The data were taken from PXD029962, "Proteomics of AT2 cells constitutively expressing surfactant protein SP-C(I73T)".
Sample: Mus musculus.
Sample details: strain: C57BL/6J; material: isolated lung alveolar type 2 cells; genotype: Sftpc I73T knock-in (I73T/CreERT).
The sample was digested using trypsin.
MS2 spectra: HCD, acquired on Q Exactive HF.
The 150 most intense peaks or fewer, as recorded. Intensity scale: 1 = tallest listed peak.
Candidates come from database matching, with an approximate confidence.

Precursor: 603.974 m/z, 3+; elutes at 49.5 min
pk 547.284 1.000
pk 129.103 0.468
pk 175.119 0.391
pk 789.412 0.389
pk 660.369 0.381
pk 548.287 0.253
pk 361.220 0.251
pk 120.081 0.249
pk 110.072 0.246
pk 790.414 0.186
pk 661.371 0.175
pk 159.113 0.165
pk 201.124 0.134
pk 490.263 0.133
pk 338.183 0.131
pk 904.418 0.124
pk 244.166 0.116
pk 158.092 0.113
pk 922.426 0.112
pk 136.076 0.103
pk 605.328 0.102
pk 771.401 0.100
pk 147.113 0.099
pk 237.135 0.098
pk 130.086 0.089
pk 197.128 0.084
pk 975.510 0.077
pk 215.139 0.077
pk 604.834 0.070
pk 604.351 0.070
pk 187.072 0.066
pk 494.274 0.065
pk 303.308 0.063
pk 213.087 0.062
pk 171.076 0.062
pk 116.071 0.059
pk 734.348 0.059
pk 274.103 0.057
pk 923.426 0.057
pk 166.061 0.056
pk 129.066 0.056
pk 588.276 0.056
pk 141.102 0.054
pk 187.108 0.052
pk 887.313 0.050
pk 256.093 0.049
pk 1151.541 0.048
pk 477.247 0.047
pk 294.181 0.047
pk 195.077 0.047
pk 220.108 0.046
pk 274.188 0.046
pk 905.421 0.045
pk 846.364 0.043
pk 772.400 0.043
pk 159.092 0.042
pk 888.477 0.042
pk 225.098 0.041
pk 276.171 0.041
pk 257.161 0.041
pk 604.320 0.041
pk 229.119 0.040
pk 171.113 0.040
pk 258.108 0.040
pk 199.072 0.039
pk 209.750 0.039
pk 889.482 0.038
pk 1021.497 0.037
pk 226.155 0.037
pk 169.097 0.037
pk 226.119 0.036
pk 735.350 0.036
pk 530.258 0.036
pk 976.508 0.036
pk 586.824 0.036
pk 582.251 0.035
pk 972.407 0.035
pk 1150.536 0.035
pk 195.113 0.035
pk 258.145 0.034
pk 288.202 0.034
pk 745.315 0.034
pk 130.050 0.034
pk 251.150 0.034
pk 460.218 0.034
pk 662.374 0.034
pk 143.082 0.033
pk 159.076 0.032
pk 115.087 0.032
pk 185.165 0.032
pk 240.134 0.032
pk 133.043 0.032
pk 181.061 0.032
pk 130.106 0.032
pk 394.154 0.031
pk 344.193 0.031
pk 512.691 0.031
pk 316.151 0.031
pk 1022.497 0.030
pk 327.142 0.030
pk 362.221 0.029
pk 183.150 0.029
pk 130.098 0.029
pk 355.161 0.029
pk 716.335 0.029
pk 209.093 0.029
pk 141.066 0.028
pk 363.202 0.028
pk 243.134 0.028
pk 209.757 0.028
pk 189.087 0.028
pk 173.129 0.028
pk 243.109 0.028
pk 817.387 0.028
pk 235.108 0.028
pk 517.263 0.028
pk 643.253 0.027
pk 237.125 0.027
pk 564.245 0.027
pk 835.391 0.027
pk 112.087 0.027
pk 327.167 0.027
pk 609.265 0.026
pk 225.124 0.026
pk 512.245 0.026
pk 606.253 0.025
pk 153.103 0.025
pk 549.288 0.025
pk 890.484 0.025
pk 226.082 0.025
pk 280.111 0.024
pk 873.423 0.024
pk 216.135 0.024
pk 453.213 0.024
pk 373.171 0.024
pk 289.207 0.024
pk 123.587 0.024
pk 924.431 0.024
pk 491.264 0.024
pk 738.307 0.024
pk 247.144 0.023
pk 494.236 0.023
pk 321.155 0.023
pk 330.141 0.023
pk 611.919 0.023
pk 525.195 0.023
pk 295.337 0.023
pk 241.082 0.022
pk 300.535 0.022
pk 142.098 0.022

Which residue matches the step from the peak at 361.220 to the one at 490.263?
Observed 129.043, residue mass 129.043, matched to glutamate (E).

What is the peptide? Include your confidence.
KFSNQETSVEIGESVR 99%

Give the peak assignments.
R-17 immonium = 112.087; F immonium = 120.081; y1-17 = 158.092; GE-28 internal = 159.076; SV-28 internal = 159.113; SV-18 internal = 169.097; TS-18 internal = 171.076; IG internal = 171.113; y1 = 175.119; GE internal = 187.072; SV internal = 187.108; TS internal = 189.087; VE-28 internal = 201.124; EI-28 internal = 215.139; EI-18 internal = 225.124; VE internal = 229.119; FS internal = 235.108; y4-17(2+) = 237.125; NQ internal = 243.109; EI internal = 243.134; GES-18 internal = 256.093; y2-17 = 257.161; QE internal = 258.108; GES internal = 274.103; y2 = 274.188; b2 = 276.171; SVE internal = 316.151; SNQ internal = 330.141; y3-17 = 344.193; y3 = 361.220; y3 M+1 = 362.221; b3 = 363.202; GESV internal = 373.171; b4-17 = 460.218; b4 = 477.247; y4 = 490.263; y4 M+1 = 491.264; y5-17 = 530.258; y5 = 547.284; y5 M+1 = 548.287; y5 M+2 = 549.288; b5-17 = 588.276; y6 = 660.369; y6 M+1 = 661.371; y6 M+2 = 662.374; b6-18 = 716.335; b6 = 734.348; b6 M+1 = 735.350; y7-18 = 771.401; y7-18 M+1 = 772.400; y7 = 789.412; y7 M+1 = 790.414; b7-18 = 817.387; b7 = 835.391; y8 = 888.477; y8 M+1 = 889.482; y8 M+2 = 890.484; b8-18 = 904.418; b8-18 M+1 = 905.421; b8 = 922.426; b8 M+1 = 923.426; b8 M+2 = 924.431; y9 = 975.510; y9 M+1 = 976.508; b9 = 1021.497; b9 M+1 = 1022.497; b10 = 1150.536; b10 M+1 = 1151.541

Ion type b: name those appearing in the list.
b2, b3, b4, b6, b7, b8, b9 and b10.

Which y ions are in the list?
y1, y2, y3, y4, y5, y6, y7, y8 and y9.

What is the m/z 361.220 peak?
The peak at m/z 361.220 belongs to y3, i.e. the last 3 residues (SVR), charge 1+.

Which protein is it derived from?
Ribose-phosphate pyrophosphokinase 2 (Prps2, Q9CS42), residues 34 to 49.